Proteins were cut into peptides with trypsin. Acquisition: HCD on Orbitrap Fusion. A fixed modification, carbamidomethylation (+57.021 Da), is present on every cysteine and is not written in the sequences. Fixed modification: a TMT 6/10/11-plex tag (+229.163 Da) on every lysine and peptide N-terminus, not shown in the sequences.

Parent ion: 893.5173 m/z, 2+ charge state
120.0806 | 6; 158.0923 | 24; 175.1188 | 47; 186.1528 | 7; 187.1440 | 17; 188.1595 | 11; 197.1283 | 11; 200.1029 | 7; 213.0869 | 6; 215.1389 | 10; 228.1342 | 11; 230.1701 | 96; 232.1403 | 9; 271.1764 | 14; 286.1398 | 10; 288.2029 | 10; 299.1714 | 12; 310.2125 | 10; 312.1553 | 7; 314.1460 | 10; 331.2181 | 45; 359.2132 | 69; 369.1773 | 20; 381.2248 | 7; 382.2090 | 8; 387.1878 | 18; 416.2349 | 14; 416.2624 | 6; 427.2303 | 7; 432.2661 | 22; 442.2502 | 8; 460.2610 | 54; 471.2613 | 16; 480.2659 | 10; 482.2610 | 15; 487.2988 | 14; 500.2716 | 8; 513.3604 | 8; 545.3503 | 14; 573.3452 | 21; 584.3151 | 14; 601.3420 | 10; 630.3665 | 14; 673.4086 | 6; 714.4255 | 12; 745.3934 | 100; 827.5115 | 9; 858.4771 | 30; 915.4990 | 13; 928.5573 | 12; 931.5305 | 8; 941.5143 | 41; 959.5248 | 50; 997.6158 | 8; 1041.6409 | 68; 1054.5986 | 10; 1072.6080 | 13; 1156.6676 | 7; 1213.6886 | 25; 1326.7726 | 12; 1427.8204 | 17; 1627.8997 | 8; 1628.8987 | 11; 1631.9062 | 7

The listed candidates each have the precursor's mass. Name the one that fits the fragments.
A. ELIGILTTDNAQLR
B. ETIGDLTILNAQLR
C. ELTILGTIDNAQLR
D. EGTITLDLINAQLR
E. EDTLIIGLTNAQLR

Option B. Matches among the b and y ions: 8 for A, 21 for B, 10 for C, 14 for D and 8 for E.

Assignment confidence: firm, 99%
Ion assignments:
b5: 745.3934
whole tag: 230.1701
b1: 359.2132
y9: 1041.6409
b2: 460.2610
b7: 959.5248
y1: 175.1188
a1: 331.2181
b7-H2O: 941.5143
b6: 858.4771
y11: 1213.6886
y1-NH3: 158.0923
a2: 432.2661
b3: 573.3452
int TIGD: 387.1878
y13: 1427.8204
int TI-CO: 187.1440
y2-NH3: 271.1764
a3: 545.3503
y4: 487.2988
y5-NH3: 584.3151
b4: 630.3665
b8: 1072.6080
int LNA: 299.1714
y6: 714.4255
y8: 928.5573
y12: 1326.7726
int TI-H2O: 197.1283
int LN: 228.1342
y5: 601.3420
int TI: 215.1389
b8-H2O: 1054.5986
int NAQ: 314.1460
int IGD: 286.1398
y2: 288.2029
y7: 827.5115
b2-H2O: 442.2502
a7: 931.5305
y10: 1156.6676
int LNAQ: 427.2303
int AQ: 200.1029
y3: 416.2624